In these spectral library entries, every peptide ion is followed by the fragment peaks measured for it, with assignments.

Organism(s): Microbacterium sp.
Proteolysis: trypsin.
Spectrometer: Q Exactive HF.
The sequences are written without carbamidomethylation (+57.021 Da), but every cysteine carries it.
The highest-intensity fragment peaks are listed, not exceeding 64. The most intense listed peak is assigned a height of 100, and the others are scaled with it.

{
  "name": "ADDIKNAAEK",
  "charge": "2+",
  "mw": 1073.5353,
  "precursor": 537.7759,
  "productMz": [84.0452,84.0813,86.0970,86.1890,101.1079,102.0554,115.0873,129.1022,130.0864,141.0659,147.1128,159.0762,186.0879,187.0713,201.1236,222.0904,240.1349,242.1851,257.1245,258.1455,276.1553,302.0982,347.1945,368.1946,369.1767,385.2218,386.1674,387.1865,387.2326,415.1834,418.2312,444.7429,497.2380,502.2559,514.2669,515.2481,532.2719,642.3569,657.3204,660.3677,728.3594,773.4552,799.3969,888.4825,928.4362,1003.4976],
  "y": [3.3,50.9,34.2,2.4,4.0,17.0,3.3,100.0,38.2,27.2,76.5,27.0,3.0,42.1,24.4,2.8,6.9,3.7,4.2,21.9,15.6,86.8,11.5,3.2,8.7,9.2,9.9,11.1,8.5,3.6,9.7,9.8,2.9,9.0,15.4,3.4,46.3,8.2,9.3,73.4,10.2,22.3,9.5,15.1,3.5,3.1],
  "annotation": ["immonium E-18","immonium K-17","immonium L/I","","immonium K","immonium E","","y1-18","y1-17","","y1","a2","internal NA","b2","","","","internal IK","internal NAA","y2-18","y2","b3","y3","","","internal KNAA","internal NAAE","a4","y7^2","b4","y4","y8^2","","y9^2","y5-18","y5-17","y5","y6-18","b6","y6","b7","y7","b8","y8","b9","y9"]
}
Certainty: near certain, 99%